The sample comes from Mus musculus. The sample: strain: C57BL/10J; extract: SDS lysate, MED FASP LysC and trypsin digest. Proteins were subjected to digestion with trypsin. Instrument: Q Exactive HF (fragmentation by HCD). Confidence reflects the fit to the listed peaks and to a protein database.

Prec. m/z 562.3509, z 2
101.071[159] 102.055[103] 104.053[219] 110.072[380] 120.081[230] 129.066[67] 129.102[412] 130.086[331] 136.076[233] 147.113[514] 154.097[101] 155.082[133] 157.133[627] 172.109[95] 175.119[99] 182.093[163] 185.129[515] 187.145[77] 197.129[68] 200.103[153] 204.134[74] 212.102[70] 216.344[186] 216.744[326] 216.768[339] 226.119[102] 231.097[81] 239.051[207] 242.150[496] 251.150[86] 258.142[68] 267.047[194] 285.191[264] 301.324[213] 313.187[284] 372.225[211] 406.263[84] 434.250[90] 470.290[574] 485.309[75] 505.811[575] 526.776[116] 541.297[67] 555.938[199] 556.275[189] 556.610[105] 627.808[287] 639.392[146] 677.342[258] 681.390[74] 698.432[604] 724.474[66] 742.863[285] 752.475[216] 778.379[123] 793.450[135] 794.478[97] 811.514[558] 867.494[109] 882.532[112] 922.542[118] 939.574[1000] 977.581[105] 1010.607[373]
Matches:
- LAGALGRLPQK (99%)
Modified residues: none
Formula: C50H90N16O13
Theoretical neutral mass: 1122.6873 Da
Precursor error: -0.1 ppm
Explained intensity: 59%
Backbone bonds with an ion: 8 of 10
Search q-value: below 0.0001
Neutral mass: 1122.687 Da
Residues whose order the peaks leave open: G6-R7, P9-Q10
Annotated peaks: 101.071 Imm-Q, 129.066 int. AG, 129.102 y1-H2O, 130.086 y1-NH3, 147.113 y1, 157.133 a2, 185.129 b2, 200.103 int. AGA, 226.119 int. PQ, 242.150 b3, 258.142 y2-NH3, 285.191 a4, 313.187 b4, 372.225 y3, 406.263 y7++, 470.290 y9++, 485.309 y4, 505.811 y10++, 639.392 b7, 698.432 y6, 752.475 b8, 811.514 y7, 922.542 y9-NH3, 939.574 y9, 977.581 b10, 1010.607 y10